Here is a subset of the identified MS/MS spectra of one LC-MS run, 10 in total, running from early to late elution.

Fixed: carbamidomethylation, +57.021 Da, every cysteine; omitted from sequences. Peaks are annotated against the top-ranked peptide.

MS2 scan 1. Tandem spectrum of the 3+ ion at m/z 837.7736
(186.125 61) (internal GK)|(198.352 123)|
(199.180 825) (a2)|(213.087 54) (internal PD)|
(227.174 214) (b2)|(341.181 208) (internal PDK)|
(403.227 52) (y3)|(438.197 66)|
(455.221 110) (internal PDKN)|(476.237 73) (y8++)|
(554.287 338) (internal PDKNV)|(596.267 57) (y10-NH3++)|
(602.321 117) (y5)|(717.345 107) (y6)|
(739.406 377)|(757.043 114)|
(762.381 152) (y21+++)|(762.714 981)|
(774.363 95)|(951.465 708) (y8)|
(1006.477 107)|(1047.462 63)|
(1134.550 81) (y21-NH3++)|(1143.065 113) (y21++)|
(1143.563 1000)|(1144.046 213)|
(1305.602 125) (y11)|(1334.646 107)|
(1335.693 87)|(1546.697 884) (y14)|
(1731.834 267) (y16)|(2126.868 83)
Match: IIPDKNVGKPGSPEQPHDAQQQK
Certainty: fairly confident
Competing matches: none close
Modified residues: none; Theoretical neutral mass: 2510.2877 Da; Precursor error: +4.5 ppm; Share of listed intensity explained: 57%; Cleavages seen: 8 of 22

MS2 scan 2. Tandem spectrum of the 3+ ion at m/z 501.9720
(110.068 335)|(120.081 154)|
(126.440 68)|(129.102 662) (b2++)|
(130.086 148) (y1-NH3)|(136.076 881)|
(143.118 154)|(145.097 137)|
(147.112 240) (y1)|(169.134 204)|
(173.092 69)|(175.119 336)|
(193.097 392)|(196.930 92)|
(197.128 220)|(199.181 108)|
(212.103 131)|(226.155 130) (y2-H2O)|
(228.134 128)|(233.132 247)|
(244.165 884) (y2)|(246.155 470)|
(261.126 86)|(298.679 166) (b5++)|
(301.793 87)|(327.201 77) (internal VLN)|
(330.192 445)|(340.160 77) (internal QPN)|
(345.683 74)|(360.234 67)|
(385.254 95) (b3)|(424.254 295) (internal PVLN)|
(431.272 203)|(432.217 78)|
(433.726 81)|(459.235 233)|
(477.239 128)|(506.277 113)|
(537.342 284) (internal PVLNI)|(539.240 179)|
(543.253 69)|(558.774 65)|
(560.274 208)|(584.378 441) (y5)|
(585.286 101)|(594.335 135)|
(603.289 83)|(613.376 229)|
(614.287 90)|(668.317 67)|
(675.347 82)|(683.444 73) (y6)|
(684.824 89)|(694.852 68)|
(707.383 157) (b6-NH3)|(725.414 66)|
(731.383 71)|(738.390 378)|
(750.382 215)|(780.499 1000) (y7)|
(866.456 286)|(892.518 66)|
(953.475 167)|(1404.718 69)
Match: KKQPNQPVLNIPK
Certainty: confident
Competing matches: none close
Modified residues: none; Theoretical neutral mass: 1502.8933 Da; Precursor error: +0.6 ppm; Share of listed intensity explained: 36%; Cleavages seen: 8 of 12

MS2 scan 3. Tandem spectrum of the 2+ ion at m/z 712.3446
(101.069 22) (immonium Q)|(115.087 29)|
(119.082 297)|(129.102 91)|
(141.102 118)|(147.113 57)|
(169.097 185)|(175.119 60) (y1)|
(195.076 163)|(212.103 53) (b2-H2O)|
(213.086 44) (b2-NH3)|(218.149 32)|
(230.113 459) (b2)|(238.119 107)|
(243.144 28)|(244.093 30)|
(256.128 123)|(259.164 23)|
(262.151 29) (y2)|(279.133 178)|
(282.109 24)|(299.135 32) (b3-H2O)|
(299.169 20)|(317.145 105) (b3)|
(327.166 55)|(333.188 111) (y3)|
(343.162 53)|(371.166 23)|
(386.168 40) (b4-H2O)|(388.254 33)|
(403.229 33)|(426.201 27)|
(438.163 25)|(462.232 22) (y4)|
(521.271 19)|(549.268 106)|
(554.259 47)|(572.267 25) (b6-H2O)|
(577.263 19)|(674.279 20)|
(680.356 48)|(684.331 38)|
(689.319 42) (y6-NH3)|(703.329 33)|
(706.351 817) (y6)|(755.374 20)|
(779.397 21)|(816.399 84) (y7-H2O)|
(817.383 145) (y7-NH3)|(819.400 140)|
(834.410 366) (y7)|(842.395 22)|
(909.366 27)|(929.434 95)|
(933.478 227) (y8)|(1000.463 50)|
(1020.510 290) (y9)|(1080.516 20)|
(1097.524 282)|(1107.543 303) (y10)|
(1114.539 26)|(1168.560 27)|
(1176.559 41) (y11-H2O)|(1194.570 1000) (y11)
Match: TQSSSVQPFEASR
Certainty: confident
Competing matches: none close
Modified residues: none; Theoretical neutral mass: 1422.6739 Da; Precursor error: +0.5 ppm; Share of listed intensity explained: 61%; Cleavages seen: 10 of 12

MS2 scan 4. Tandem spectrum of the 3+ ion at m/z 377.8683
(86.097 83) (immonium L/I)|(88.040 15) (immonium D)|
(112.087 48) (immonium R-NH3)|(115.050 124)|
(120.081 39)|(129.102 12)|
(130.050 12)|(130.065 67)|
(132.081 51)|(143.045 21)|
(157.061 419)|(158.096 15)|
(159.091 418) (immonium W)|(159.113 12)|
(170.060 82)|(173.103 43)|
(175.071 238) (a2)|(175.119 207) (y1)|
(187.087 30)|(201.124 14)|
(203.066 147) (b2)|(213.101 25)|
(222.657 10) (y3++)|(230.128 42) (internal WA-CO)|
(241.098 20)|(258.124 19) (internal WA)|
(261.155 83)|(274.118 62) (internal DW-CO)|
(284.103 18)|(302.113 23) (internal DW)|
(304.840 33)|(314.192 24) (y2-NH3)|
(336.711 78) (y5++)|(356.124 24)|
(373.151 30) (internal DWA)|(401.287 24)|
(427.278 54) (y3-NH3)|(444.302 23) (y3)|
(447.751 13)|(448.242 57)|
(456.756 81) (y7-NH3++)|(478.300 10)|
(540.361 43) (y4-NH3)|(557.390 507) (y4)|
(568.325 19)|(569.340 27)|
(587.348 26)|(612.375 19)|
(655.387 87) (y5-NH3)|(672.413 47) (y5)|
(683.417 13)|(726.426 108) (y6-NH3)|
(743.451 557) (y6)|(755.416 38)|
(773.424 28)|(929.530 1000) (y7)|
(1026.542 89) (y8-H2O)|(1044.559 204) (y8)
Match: SDWADILRR
Certainty: confident
Competing matches: none close
Modified residues: none; Theoretical neutral mass: 1130.5833 Da; Precursor error: -0.2 ppm; Share of listed intensity explained: 75%; Cleavages seen: 7 of 8

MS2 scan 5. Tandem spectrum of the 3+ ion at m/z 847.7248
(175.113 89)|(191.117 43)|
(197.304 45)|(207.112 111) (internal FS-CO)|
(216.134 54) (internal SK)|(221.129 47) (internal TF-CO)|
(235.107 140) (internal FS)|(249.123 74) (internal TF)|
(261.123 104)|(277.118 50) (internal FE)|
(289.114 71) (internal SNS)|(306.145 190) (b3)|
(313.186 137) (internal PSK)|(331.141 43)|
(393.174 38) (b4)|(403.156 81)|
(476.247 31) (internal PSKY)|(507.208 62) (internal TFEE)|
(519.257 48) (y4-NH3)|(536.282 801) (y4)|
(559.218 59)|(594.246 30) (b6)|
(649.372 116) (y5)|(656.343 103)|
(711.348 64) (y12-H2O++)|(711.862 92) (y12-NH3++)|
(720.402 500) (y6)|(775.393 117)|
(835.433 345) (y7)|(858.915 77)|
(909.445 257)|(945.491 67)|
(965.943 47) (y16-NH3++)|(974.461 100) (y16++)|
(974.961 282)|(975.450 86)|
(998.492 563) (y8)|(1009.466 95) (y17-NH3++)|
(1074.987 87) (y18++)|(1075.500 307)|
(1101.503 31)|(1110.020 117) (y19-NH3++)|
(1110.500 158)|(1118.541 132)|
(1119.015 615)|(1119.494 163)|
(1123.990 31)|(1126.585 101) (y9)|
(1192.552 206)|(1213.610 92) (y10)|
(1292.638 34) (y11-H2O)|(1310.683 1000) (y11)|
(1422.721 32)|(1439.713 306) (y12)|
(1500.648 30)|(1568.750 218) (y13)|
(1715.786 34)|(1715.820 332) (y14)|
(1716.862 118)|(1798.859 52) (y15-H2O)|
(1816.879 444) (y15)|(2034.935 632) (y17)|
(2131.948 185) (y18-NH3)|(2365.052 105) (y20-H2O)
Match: SAFSNSMTFEEPSKYDALPTYR
Certainty: confident
Competing matches: none close
Modified residues: none; Theoretical neutral mass: 2540.1530 Da; Precursor error: -0.2 ppm; Share of listed intensity explained: 69%; Cleavages seen: 16 of 21

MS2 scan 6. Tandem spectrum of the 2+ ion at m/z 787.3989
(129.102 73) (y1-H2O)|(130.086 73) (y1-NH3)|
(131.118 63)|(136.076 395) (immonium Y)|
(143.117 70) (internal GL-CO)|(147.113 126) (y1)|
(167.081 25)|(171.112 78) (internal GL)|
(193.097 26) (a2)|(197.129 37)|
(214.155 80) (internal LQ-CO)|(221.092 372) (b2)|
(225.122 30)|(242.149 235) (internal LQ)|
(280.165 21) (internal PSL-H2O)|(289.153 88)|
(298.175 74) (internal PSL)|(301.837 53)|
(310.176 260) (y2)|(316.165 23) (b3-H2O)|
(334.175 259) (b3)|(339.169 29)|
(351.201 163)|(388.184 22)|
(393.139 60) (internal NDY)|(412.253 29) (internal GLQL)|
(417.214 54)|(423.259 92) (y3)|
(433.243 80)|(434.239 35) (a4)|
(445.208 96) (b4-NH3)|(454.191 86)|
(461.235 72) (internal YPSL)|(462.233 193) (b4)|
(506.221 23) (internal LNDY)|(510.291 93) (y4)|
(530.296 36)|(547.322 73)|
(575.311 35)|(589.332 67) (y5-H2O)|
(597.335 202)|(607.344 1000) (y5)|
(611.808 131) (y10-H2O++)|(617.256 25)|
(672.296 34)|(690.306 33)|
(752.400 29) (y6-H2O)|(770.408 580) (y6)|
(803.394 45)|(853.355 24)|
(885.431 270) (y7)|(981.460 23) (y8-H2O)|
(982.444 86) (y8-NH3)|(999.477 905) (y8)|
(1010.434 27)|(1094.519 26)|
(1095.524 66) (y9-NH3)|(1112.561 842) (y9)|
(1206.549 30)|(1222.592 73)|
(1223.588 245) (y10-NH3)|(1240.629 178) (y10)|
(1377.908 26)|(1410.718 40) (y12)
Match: YGLQLNDYPSLYK
Certainty: confident
Competing matches: none close
Modified residues: none; Theoretical neutral mass: 1572.7824 Da; Precursor error: +0.5 ppm; Share of listed intensity explained: 84%; Cleavages seen: 12 of 12

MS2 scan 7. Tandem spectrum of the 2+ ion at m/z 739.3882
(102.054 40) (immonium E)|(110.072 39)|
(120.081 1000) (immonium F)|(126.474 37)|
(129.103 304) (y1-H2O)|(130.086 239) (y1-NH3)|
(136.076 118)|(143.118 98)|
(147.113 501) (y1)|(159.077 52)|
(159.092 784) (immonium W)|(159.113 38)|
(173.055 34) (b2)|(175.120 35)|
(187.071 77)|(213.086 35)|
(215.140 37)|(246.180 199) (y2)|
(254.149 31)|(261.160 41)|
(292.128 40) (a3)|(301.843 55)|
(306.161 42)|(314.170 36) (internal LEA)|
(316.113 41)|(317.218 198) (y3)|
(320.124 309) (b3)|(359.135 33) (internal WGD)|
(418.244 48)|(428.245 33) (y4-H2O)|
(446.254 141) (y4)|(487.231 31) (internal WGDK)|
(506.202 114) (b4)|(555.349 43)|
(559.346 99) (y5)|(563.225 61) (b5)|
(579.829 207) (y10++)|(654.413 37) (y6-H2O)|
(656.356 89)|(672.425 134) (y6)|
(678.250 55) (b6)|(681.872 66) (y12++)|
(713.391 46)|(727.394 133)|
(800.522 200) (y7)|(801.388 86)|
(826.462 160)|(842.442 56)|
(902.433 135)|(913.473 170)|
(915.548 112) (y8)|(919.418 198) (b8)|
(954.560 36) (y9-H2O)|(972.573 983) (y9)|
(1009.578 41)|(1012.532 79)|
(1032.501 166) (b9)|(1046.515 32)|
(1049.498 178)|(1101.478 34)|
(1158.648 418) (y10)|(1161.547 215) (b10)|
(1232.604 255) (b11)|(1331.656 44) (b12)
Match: DGFWGDKLLEAVK
Certainty: confident
Competing matches: none close
Modified residues: none; Theoretical neutral mass: 1476.7613 Da; Precursor error: +0.4 ppm; Share of listed intensity explained: 78%; Cleavages seen: 12 of 12
Probable co-eluting peptide: DAELFTSAFYSAR/2 at m/z 739.35, with y1 = 175.12, b2 = 187.07, b3 = 316.11, y7 = 801.39, y8 = 902.43, y9 = 1049.50

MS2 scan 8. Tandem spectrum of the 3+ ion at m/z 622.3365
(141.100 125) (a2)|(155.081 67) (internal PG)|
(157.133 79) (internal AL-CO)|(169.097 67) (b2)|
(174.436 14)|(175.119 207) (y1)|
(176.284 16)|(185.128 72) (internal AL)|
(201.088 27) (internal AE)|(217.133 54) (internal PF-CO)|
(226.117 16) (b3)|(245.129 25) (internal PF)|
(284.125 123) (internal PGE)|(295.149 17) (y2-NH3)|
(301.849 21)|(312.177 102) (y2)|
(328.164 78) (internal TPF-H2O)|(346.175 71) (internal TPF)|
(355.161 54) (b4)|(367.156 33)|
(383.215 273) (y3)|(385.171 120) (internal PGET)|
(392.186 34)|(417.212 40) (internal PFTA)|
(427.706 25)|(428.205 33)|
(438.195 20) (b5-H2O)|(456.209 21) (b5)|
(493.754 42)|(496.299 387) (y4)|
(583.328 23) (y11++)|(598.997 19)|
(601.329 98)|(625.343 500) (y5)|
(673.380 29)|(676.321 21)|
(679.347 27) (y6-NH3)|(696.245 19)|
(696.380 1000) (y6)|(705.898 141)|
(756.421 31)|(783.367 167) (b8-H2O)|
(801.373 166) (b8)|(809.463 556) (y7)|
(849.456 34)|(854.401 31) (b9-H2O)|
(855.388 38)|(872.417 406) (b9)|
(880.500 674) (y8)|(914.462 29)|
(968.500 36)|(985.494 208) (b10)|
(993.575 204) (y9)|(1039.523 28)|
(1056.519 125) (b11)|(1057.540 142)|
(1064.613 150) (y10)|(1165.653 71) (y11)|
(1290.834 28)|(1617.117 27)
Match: APGETPFTALALAELAHR
Certainty: confident
Competing matches: none close
Modified residues: none; Theoretical neutral mass: 1863.9843 Da; Precursor error: +1.8 ppm; Share of listed intensity explained: 87%; Cleavages seen: 15 of 17

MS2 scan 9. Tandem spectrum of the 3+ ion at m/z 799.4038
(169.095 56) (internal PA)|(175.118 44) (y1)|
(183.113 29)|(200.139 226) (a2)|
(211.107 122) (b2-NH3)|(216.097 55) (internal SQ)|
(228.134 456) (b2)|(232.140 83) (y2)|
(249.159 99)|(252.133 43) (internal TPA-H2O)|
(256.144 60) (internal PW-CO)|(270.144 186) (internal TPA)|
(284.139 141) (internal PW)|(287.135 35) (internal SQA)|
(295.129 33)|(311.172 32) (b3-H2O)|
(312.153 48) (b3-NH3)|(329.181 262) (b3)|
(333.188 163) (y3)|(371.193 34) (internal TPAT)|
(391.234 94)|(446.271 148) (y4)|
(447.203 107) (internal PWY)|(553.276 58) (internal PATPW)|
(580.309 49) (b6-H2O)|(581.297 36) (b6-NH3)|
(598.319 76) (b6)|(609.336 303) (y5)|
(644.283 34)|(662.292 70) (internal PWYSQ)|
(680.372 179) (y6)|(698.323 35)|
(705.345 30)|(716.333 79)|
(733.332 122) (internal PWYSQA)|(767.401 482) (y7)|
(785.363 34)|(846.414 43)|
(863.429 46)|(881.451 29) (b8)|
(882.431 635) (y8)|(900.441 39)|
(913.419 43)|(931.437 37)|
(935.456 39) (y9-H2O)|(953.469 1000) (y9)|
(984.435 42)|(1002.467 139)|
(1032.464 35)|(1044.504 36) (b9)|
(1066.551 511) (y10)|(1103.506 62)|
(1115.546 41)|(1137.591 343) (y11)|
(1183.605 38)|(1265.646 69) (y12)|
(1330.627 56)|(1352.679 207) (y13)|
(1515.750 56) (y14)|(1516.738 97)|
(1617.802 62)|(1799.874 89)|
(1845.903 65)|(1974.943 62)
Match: NLTPATPWYSQAIADSAYITGR
Certainty: confident
Competing matches: none close
Modified residues: none; Theoretical neutral mass: 2395.1808 Da; Precursor error: +3.6 ppm; Share of listed intensity explained: 82%; Cleavages seen: 17 of 21
Probable co-eluting peptide: YIENDVEADGLEDLYAEAHAAIREDPFK/4 at m/z 799.13, with y3 = 391.23, y14 = 1617.80, y16 = 1845.90, y17 = 1974.94

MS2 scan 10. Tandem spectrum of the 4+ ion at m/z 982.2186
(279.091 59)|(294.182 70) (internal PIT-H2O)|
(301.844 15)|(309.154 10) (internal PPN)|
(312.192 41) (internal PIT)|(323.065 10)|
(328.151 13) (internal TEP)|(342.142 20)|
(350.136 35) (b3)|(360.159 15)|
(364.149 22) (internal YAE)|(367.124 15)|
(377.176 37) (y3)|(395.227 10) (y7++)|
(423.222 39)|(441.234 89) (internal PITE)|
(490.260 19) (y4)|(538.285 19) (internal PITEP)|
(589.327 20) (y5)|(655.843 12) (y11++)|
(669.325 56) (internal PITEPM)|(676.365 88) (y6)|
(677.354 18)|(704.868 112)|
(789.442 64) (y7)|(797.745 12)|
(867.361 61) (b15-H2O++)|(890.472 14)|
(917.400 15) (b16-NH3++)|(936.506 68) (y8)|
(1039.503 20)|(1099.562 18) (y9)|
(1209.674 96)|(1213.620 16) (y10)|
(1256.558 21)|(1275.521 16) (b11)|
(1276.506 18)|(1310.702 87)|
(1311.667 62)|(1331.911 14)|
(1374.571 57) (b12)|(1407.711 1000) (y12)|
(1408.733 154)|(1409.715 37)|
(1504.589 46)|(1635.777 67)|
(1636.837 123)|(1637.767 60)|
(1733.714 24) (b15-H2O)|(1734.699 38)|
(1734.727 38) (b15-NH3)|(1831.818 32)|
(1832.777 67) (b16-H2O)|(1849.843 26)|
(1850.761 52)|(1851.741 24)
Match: DYAESESNEHIVEFTVPITEPMPPNYFISVISDR
Certainty: fairly confident
Competing matches: none close
Modified residues: none; Theoretical neutral mass: 3924.8404 Da; Precursor error: +1.2 ppm; Share of listed intensity explained: 60%; Cleavages seen: 13 of 33

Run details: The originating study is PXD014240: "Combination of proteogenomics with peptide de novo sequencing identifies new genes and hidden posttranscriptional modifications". The sample is from Sordaria macrospora. Experimental condition: strain: R19027 (wild type); genotype: wild type; genome: PRJNA391581; material: mycelium; time: 7 days; medium: BMM liquid medium; method: trypsin digestion, pH 8. The protease here was trypsin.